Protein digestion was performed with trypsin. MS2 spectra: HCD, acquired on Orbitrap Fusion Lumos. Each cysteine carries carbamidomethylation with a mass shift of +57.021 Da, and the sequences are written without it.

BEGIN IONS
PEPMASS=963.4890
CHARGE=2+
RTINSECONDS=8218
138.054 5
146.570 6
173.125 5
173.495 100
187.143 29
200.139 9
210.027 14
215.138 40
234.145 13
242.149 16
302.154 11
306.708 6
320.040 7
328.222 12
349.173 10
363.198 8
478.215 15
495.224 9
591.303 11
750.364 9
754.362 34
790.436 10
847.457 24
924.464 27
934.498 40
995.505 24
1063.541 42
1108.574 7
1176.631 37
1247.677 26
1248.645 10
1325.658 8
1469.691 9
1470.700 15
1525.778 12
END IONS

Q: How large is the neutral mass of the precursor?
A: The value is 1924.963 Da, the product of (m/z − 1.00728) and 2.

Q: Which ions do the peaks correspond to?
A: y3 +STR at 363.198 | y8 at 790.436 | y9 +G at 847.457 | y10 +S at 934.498 | y11 +E at 1063.541 | y12 +L at 1176.631 | y13 +A at 1247.677 | y15 +DY at 1525.778 | b3 +IGM at 302.154 | b7 at 750.364 | y15-H2O²⁺ at 754.362

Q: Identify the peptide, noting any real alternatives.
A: {"IGMVDYALESGGASVISTR": "99%"}
Probably mixed in: TLLQGSGCLAGIYLEDSK (2+), giving b2 at 215.138 | y2 at 234.145 | b3 at 328.222 | y3 at 349.173 | y4 at 478.215 | y5 at 591.303 | y8 at 924.464 | y9 at 995.505 | y14 at 1469.691